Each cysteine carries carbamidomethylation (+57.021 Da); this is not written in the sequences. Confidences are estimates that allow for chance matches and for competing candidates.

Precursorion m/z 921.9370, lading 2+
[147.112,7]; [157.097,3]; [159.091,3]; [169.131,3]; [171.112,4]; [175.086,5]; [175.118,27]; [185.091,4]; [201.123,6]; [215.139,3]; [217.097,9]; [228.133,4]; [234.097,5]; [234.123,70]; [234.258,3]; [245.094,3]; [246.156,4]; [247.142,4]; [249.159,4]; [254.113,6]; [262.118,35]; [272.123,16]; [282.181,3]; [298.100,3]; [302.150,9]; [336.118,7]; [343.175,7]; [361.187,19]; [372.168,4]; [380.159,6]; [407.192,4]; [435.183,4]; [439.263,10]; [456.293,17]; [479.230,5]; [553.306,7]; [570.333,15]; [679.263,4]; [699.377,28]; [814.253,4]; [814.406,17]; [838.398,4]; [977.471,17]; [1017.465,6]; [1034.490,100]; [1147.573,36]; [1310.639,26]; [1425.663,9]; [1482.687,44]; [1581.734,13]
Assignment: unknown
Measured neutral mass: 1841.859 Da

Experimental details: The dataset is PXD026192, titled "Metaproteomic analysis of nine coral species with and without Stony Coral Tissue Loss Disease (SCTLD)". Protein cleavage by trypsin. Instrument: Orbitrap Fusion Lumos.